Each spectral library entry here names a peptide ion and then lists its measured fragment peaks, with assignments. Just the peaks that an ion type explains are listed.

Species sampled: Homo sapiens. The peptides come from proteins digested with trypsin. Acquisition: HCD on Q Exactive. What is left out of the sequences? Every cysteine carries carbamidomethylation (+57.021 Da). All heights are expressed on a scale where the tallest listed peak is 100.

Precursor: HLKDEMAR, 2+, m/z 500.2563
1. 110.071|100 [immonium H]
2. 158.092|5 [y1-NH3]
3. 175.119|31 [y1]
4. 223.155|60 [a2]
5. 251.150|44 [b2]
6. 375.183|2 [y6²⁺]
7. 377.195|5 [y3]
8. 491.254|4 [parent-H2O²⁺]
9. 491.742|4 [parent-NH3²⁺]
10. 506.238|23 [y4]
11. 621.265|22 [y5]
12. 732.333|2 [y6-NH3]
13. 749.359|94 [y6]
14. 845.414|2 [y7-NH3]
15. 862.444|49 [y7]
Match confidence: confident, 99%

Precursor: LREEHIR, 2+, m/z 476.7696
1. 110.071|9 [immonium H]
2. 112.087|10 [immonium R-NH3]
3. 157.108|2 [y1-H2O]
4. 158.092|7 [y1-NH3]
5. 175.119|100 [y1]
6. 253.165|36 [b2-NH3]
7. 270.192|11 [b2]
8. 271.176|15 [y2-NH3]
9. 288.202|14 [y2]
10. 324.167|2 [b5-H2O²⁺]
11. 333.171|28 [b5²⁺]
12. 371.238|4 [a3]
13. 389.711|3 [b6²⁺]
14. 399.234|9 [b3]
15. 411.713|18 [y6-NH3²⁺]
16. 420.228|13 [y6²⁺]
17. 425.260|33 [y3]
18. 467.763|7 [parent-H2O²⁺]
19. 468.256|60 [parent-NH3²⁺]
20. 500.281|10 [a4]
21. 511.247|2 [b4-NH3]
22. 528.276|26 [b4]
23. 554.303|23 [y4]
24. 637.337|12 [a5]
25. 648.309|10 [b5-NH3]
26. 665.334|91 [b5]
27. 683.345|71 [y5]
28. 750.423|46 [a6]
29. 761.390|2 [b6-NH3]
30. 778.419|38 [b6]
31. 822.418|26 [y6-NH3]
Match confidence: confident, 99%